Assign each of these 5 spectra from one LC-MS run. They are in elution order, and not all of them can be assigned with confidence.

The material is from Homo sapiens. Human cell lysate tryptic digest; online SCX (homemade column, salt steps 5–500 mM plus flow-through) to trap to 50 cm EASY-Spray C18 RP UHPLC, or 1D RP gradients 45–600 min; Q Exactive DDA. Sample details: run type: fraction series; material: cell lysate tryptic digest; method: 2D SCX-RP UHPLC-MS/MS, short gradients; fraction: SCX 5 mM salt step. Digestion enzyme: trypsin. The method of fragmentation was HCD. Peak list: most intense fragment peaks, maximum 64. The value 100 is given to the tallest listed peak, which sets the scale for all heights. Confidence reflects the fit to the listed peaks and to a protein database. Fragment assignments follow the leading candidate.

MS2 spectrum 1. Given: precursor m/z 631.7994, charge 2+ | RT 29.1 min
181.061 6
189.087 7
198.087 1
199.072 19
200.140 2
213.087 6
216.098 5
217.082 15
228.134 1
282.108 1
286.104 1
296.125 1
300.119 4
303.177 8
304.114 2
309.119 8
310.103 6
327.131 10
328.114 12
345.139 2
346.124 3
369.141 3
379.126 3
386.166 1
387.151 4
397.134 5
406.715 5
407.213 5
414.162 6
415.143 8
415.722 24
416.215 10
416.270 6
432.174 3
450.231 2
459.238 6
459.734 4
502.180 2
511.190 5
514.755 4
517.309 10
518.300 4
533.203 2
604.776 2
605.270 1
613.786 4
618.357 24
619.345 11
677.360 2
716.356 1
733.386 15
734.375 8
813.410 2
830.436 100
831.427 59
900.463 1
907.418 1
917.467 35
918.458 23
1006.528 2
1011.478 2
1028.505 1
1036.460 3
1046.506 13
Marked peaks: 189.09 = a2; 199.07 = b2-18; 213.09 = internal PD; 217.08 = b2; 282.11 = internal SPD-18; 286.10 = internal SQ[Deamidated]S-18; 300.12 = internal SPD; 303.18 = y2; 304.11 = internal SQ[Deamidated]S; 328.11 = b3-18; 346.12 = b3; 406.72 = y7-18^2; 407.21 = y7-17^2; 415.14 = b4-18; 415.72 = y7^2; 450.23 = y8-18^2; 459.24 = y8^2; 514.76 = y9-18^2; 517.31 = y4; 618.36 = y5; 716.36 = y6-17; 733.39 = y6; 813.41 = y7-17; 830.44 = y7; 917.47 = y8; 1028.51 = y9-18; 1046.51 = y9
Assignment: ESQ[Deamidated]SPDTTIQR
Assignment confidence: leaning, 80%
Alternatives: ESQSPDTTIQR as its M+1 isotope [doubtful, 20%]
From protein: Transportin-1 (TNPO1, Q92973)

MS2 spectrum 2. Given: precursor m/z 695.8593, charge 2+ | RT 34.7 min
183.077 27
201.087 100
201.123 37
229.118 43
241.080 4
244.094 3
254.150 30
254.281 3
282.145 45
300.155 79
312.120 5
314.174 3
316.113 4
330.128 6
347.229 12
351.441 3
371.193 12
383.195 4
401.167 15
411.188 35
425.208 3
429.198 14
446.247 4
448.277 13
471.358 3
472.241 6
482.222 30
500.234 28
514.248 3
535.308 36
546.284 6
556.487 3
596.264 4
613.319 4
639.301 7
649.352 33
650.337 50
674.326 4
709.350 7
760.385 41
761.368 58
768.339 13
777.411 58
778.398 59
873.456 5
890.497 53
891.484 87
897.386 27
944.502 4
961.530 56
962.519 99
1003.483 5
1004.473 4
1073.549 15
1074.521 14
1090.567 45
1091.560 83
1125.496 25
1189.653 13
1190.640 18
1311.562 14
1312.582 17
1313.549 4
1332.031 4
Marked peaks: 183.08 = b2-18; 201.09 = b2; 201.12 = internal SI; 229.12 = internal VE; 244.09 = internal QN[Deamidated]; 282.15 = b3-18; 300.16 = b3; 314.17 = internal EAI; 347.23 = y3; 371.19 = internal AVEA; 411.19 = b4-18; 429.20 = b4; 446.25 = y8^2; 448.28 = y4; 472.24 = a5; 482.22 = b5-18; 500.23 = b5; 535.31 = y5; 546.28 = y10^2; 613.32 = b6; 650.34 = y6; 760.39 = y7-18; 761.37 = y7-17; 778.40 = y7; 891.48 = y8; 944.50 = y9-18; 962.52 = y9; 1073.55 = y10-18; 1074.52 = y10-17; 1091.56 = y10; 1190.64 = y11
Assignment: EAVEAIQN[Deamidated]STSIK
Assignment confidence: fairly confident, 90%
Alternatives: EAVEAIQ[Deamidated]NSTSIK [doubtful, 5%]
Bond coverage: 9 of 12; From protein: Cullin-4B (CUL4B, Q13620); Stretches of unproven order: E1-A2, S11-K13

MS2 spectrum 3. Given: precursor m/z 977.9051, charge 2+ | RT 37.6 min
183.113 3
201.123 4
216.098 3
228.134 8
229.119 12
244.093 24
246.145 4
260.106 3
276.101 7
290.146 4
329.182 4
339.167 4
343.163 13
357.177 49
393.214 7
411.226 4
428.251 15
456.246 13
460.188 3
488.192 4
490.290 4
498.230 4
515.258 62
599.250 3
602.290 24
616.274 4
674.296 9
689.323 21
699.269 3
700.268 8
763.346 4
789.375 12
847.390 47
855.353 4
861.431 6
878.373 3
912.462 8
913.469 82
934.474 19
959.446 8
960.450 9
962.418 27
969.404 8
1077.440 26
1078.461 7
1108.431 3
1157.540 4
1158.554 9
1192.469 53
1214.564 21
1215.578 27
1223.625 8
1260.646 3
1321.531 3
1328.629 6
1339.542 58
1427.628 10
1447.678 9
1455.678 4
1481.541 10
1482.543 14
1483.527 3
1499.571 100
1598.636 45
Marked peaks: 201.12 = a2; 216.10 = internal N[Deamidated]Q-28; 228.13 = internal QV; 229.12 = b2; 244.09 = internal N[Deamidated]Q; 260.11 = internal VC[Carbamidomethyl]; 290.15 = y2; 329.18 = a3; 339.17 = b3-18; 343.16 = internal N[Deamidated]QV; 357.18 = b3; 428.25 = a4; 456.25 = b4; 498.23 = y4-17; 515.26 = y4; 599.25 = b5-17; 602.29 = y5; 616.27 = b5; 689.32 = y6; 763.35 = b6; 847.39 = y8; 878.37 = b7; 962.42 = y9; 969.40 = precursor-17^2; 1077.44 = y10; 1108.43 = b9; 1192.47 = y11; 1321.53 = y12-18; 1339.54 = y12; 1482.54 = y13-17; 1499.57 = y13; 1598.64 = y14
Assignment: LN[Deamidated]QVC[Carbamidomethyl]FDDDGTSSPQDR
Assignment confidence: fairly confident, 85%
Alternatives: LNQ[Deamidated]VC[Carbamidomethyl]FDDDGTSSPQDR [doubtful, 10%]
Bond coverage: 12 of 16; From protein: Nuclear pore complex protein Nup93 (NUP93, Q8N1F7); Stretches of unproven order: L1-N2, G10-T11, P14-Q15, D16-R17

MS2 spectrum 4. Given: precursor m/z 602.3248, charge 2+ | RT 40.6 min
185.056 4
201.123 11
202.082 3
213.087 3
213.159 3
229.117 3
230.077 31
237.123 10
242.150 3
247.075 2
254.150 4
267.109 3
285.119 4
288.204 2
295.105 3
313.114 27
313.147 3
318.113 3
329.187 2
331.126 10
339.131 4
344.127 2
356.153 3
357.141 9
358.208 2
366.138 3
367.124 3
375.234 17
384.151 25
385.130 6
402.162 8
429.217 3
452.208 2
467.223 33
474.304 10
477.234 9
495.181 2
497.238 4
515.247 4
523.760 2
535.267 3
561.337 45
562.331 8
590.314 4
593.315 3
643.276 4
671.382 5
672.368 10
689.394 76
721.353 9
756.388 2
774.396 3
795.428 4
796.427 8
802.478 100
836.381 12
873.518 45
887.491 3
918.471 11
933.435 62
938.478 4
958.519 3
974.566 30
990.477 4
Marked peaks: 201.12 = internal SL; 202.08 = a2; 230.08 = b2; 242.15 = internal LQ; 288.20 = y2; 313.11 = b3-18; 331.13 = b3; 358.21 = y3-17; 375.23 = y3; 384.15 = b4-18; 402.16 = b4; 474.30 = y4; 497.24 = b5-18; 515.25 = b5; 561.34 = y5; 593.32 = precursor-18^2; 671.38 = y6-18; 672.37 = y6-17; 689.39 = y6; 802.48 = y7; 873.52 = y8; 974.57 = y9
Assignment: N[Deamidated]NTALQSVSLR
Assignment confidence: tentative, 55%
Alternatives: NN[Deamidated]TALQSVSLR [tentative, 45%]
From protein: Rho guanine nucleotide exchange factor 2 (ARHGEF2, Q92974)

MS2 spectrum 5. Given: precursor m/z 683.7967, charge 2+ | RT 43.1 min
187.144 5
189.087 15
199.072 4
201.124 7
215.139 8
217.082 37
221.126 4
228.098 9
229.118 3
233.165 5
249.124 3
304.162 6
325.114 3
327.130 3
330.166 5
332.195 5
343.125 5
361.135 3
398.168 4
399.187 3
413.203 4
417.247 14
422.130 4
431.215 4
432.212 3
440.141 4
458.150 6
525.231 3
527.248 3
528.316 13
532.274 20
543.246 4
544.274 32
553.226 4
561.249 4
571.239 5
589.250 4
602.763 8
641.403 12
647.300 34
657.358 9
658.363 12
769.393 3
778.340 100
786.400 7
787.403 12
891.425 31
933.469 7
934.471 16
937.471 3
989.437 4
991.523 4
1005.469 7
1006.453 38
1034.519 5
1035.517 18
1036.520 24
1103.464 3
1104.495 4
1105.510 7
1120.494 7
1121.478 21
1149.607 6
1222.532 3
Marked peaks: 189.09 = internal ST; 199.07 = internal TD-18; 201.12 = internal N[Deamidated]L-28; 217.08 = internal TD; 228.10 = b3-18; 229.12 = internal N[Deamidated]L; 304.16 = y2; 343.13 = b4-18; 361.14 = b4; 417.25 = y3; 458.15 = b5-18; 532.27 = y4; 561.25 = y9^2; 571.24 = b6-18; 589.25 = b6; 602.76 = y10-18^2; 647.30 = y5; 778.34 = y6; 891.43 = y7; 1006.45 = y8; 1103.46 = y9-18; 1121.48 = y9; 1222.53 = y10
Assignment: GSTDN[Deamidated]LMDDIER
Assignment confidence: confident, 99%
Bond coverage: 9 of 11; From protein: T-complex protein 1 subunit theta (CCT8, P50990); Stretches of unproven order: G1-S2, E11-R12